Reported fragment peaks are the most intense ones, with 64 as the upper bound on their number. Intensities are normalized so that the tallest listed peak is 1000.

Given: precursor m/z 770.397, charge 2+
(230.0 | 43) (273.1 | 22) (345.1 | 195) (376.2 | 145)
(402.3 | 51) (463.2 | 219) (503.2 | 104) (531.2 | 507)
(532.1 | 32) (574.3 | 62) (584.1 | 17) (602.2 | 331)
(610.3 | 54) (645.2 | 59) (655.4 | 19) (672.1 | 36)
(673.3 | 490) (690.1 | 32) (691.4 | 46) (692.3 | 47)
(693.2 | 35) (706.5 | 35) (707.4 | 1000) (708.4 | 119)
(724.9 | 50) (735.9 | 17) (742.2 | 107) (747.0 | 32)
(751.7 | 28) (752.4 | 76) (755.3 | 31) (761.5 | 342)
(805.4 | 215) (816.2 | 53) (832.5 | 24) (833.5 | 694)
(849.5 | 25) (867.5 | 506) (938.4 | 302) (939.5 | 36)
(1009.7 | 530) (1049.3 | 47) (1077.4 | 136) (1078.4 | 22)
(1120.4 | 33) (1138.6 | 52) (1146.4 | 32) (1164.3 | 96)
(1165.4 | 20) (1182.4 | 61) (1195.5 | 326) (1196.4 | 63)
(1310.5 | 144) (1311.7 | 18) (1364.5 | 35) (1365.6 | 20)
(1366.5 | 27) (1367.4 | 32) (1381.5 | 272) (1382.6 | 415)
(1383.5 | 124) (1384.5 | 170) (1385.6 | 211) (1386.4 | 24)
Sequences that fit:
1. (+229.16)-DGEAAC(+57.02)PFSK(+229.16) (very strong)
Theoretical neutral mass: 1538.7805 Da | Explained intensity: 72% | Protein: Protein SCM4 (SCM4, P32564) | Position in protein: 132-141 | Measured neutral mass: 1538.779 Da
Marked peaks:
345.1,b1
376.2,y1
402.3,b2
463.2,y2
503.2,a3
531.2,b3
532.1,b3 13C
574.3,a4
584.1,b4-18
602.2,b4
610.3,y3
645.2,a5
673.3,b5
707.4,y4
708.4,y4 13C
761.5,precursor-18(2+)
833.5,b6
849.5,y5-18
867.5,y5
938.4,y6
939.5,y6 13C
1009.7,y7
1077.4,b8
1078.4,b8 13C
1120.4,y8-18
1138.6,y8
1146.4,b9-18
1164.3,b9
1165.4,b9 13C
1195.5,y9
1196.4,y9 13C

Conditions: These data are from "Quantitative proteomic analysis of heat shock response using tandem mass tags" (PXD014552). The sample was sourced from Saccharomyces cerevisiae. Fragment masses are of low resolution, good to about 0.5 m/z.